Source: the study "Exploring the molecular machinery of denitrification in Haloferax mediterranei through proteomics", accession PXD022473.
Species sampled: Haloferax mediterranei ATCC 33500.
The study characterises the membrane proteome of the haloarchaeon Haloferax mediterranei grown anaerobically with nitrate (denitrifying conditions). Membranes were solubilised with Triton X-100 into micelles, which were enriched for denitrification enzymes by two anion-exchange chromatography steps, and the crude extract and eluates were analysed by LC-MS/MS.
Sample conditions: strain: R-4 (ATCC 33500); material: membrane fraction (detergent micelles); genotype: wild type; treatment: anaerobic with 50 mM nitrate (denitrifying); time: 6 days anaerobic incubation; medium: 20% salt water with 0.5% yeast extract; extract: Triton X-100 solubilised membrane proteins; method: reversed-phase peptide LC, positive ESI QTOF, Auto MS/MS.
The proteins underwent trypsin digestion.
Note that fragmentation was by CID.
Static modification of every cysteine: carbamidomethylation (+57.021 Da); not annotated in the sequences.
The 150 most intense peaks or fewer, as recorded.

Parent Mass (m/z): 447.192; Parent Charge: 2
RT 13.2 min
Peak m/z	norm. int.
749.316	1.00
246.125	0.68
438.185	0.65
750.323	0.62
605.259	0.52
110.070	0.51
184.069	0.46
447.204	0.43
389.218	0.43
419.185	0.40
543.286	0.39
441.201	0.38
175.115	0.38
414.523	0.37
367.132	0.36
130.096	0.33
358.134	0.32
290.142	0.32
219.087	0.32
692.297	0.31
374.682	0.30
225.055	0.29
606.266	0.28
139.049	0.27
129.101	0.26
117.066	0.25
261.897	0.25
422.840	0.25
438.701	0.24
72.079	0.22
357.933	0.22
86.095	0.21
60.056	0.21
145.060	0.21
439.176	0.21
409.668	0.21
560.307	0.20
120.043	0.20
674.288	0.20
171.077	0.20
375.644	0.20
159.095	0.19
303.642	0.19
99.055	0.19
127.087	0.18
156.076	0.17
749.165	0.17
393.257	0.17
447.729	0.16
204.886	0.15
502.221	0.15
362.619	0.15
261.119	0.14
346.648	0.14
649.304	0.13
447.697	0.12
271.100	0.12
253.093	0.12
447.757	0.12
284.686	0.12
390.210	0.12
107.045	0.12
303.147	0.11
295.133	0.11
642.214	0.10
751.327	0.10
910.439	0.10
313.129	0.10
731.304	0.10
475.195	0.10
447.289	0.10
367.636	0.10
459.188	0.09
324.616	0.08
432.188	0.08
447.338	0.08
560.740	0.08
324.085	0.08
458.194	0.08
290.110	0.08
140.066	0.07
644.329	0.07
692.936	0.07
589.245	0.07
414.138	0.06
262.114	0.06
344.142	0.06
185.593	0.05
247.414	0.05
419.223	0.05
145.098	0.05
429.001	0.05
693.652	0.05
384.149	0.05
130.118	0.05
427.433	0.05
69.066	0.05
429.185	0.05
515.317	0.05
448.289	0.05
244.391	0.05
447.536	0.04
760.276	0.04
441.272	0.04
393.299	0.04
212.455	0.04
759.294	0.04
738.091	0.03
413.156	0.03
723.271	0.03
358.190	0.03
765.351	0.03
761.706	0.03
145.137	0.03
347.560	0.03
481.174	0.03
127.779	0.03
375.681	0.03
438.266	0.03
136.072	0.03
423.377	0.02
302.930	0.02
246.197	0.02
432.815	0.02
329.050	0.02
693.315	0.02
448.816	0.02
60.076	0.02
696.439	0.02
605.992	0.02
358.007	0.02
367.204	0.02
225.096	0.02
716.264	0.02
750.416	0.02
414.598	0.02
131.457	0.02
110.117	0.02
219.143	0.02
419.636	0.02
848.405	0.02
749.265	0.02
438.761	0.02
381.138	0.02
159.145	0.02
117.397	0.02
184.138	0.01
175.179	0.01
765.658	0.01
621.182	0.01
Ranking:
- GSGSWEDR - firm, 99%
Modified residues: none
Measured neutral mass: 892.369 Da
Order not fixed by the main ion series: G1-S2
Peaks accounted for: 117.07: a2, 145.06: b2, 175.12: y1, 184.07: b3-H2O, 271.10: b4-H2O, 290.14: y2, 346.65: y5^2, 409.67: y7-H2O^2, 419.19: y3, 438.19: prec-H2O^2, 475.20: b5, 605.26: y4, 606.27: y4 M+1, 674.29: y5-H2O, 692.30: y5, 731.30: y6-H2O, 749.32: y6, 750.32: y6 M+1, 751.33: y6 M+2